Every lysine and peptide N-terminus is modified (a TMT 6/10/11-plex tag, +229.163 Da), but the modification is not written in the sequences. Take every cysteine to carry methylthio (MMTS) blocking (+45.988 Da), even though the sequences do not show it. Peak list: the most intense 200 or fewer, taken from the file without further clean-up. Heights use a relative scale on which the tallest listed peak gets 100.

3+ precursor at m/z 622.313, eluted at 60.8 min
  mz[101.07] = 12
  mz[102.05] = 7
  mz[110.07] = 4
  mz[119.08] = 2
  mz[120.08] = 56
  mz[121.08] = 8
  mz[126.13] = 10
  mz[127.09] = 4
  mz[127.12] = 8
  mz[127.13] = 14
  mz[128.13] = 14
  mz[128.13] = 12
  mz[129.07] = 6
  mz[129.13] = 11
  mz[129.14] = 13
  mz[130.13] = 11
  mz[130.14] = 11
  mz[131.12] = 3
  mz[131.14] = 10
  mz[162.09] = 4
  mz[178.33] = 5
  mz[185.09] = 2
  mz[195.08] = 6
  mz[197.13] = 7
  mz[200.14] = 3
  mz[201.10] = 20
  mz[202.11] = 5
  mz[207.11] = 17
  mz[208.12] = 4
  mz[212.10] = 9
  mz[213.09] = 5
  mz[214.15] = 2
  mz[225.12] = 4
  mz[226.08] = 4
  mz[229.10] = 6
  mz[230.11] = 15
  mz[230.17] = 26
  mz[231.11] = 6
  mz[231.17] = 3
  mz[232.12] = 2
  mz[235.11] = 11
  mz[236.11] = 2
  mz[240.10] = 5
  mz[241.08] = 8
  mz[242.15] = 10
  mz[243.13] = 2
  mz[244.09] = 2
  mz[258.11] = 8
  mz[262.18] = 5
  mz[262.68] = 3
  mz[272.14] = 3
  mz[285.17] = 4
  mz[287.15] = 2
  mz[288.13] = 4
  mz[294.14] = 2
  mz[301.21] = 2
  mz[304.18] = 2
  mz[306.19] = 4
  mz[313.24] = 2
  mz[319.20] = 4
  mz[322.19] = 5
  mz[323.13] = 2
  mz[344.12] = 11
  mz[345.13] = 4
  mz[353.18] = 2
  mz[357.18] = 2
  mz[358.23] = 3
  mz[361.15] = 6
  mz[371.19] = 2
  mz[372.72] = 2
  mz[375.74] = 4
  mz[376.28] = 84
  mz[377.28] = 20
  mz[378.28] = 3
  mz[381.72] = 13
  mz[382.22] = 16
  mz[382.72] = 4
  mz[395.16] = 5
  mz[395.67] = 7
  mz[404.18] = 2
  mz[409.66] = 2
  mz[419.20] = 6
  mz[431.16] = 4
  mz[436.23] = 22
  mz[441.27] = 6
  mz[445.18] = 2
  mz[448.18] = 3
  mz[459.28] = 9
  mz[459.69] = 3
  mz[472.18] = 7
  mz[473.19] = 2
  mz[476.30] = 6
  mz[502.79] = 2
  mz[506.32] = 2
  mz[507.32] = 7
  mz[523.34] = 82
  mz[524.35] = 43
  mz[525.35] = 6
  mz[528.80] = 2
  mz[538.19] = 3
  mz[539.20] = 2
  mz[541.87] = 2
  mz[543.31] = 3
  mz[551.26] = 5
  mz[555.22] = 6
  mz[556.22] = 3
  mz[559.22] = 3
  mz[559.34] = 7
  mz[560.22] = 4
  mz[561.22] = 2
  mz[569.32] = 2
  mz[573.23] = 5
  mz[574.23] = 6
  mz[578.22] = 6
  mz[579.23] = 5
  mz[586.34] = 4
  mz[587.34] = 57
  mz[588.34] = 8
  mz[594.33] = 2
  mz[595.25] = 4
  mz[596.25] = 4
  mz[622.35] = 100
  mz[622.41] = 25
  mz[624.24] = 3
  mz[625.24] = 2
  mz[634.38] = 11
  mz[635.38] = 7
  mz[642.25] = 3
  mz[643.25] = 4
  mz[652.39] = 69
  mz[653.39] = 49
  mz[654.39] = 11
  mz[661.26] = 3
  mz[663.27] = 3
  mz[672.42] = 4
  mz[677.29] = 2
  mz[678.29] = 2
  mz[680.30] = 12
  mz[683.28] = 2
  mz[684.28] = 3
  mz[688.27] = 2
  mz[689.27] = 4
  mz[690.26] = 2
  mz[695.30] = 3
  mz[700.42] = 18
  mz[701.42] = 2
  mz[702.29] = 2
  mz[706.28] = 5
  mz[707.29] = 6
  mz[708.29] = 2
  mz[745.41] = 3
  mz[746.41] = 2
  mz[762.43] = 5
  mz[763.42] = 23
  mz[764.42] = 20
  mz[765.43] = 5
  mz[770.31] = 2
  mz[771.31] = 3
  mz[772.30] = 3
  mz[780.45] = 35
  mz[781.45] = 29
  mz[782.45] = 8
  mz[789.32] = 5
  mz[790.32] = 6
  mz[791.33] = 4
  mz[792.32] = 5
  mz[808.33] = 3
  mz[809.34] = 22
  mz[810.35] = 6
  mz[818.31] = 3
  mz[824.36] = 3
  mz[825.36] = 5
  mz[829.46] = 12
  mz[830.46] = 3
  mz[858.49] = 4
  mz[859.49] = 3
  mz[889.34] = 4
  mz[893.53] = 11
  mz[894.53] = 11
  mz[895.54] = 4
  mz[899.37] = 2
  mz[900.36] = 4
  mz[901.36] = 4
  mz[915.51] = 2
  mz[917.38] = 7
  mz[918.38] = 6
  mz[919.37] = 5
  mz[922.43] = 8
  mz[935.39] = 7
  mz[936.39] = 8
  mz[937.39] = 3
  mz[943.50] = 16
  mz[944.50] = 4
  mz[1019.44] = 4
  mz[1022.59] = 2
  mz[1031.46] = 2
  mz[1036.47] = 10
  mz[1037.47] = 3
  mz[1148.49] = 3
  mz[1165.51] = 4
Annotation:
ion	m/z
y3	436.23
y4	551.26
y5	680.30
y6	809.34
y7	922.43
y8	1036.47
y9	1165.51
b1	301.21
b2	358.23
b3	459.28
b4	587.34
b5	700.42
b6	829.46
b7	943.50
y2-NH3	272.14
y3-NH3	419.20
y5-NH3	663.27
y6-NH3	792.32
y8-NH3	1019.44
y9-NH3	1148.49
b3-H2O	441.27
b4-H2O	569.32
a4	559.34
a5	672.42
a7	915.51
int(QIE-H2O)	353.18
int(IEN)	357.18
int(QIE)	371.19
Imm-Q	101.07
Imm-E	102.05
Imm-F	120.08
tag ion	230.17
tag reporter	126.13
tag reporter	127.12
tag reporter	127.13
tag reporter	128.13
tag reporter	128.13
tag reporter	129.13
tag reporter	129.14
tag reporter	130.13
tag reporter	130.14
tag reporter	131.14
Imm-F M+1	121.08
tag ion M+1	231.17
b4 M+1	588.34
b5 M+1	701.42
y6 M+1	810.35
b6 M+1	830.46
b7 M+1	944.50
y8 M+1	1037.47
Likeliest peptide: AGTQIENIEEDFRN (99%)
Modifications: only the fixed ones; Calculated monoisotopic mass: 1863.9166 Da; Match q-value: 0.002; Termini: one end was not made by the enzyme

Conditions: The sample was sourced from Mus musculus. Sample conditions: strain: C57BL/6J; material: quadriceps muscle; extract: TiO2 phosphopeptide enrichment (acetyl-lysine flow-through); sex: male; mixed groups: young, aged, aged + Corylin, pooled reference. The digest was prepared with trypsin. Mass spectrometer used: Orbitrap Fusion Lumos.